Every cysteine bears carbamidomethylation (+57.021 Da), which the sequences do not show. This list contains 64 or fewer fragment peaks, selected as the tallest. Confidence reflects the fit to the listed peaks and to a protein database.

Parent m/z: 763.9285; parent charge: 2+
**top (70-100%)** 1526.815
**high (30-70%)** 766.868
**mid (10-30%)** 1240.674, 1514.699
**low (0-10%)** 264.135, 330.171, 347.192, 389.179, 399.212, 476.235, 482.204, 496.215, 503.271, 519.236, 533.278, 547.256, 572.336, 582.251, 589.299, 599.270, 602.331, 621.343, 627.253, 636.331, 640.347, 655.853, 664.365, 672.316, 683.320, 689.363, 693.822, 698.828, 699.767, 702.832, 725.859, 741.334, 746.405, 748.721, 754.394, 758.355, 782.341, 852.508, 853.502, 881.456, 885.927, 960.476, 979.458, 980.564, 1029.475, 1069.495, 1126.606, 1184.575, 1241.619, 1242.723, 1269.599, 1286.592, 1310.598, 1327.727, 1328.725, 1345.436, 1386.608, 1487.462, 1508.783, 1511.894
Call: AKSPYQLVLQHSR
How sure: 65%
Also possible: another sequence or form (35%)
Precursor neutral mass: 1525.842 Da
Explained peaks: y3 = 399.212 | y5 = 640.347 | y11-NH3 2+ = 655.853 | y11 2+ = 664.365 | y7 = 852.508 | y8 = 980.564 | y9-NH3 = 1126.606 | y10 = 1240.674 | y11 = 1327.727

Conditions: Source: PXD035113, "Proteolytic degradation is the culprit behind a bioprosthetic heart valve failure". Sample origin: Homo sapiens. The enzyme used for digestion was trypsin. Instrument = maXis.